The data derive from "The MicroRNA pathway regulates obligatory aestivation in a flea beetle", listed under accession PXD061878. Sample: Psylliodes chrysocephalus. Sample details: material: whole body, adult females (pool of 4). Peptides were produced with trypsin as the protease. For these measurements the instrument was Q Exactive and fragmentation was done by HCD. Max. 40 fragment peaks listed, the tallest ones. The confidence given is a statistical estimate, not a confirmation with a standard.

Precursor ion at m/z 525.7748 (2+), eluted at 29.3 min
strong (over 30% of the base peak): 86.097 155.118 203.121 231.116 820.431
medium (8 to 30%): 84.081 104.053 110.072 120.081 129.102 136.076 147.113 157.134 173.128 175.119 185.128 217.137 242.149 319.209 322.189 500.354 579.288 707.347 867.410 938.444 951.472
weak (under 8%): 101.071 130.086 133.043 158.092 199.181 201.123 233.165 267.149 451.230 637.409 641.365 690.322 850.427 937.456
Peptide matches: {"VMLQQEFR": "almost certain"}
Modifications: none
Formula: C46H75N13O13S
Precursor error: +2.1 ppm
Share of listed intensity explained: 60%
Backbone bonds with an ion: 7 of 7
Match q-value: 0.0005
From protein: Proteasome activator complex subunit 4 (PSYICH_LOCUS8718, A0A9P0D161)
Location: 934-941
Order not shown by the fragments: none
Ion assignments: {"86.097": "immonium L/I", "101.071": "immonium Q", "104.053": "immonium M", "120.081": "immonium F", "158.092": "y1-NH3", "175.119": "y1", "203.121": "a2", "231.116": "b2", "242.149": "internal LQ", "322.189": "y2", "451.230": "y3", "579.288": "y4", "690.322": "y5-NH3", "707.347": "y5", "820.431": "y6", "951.472": "y7"}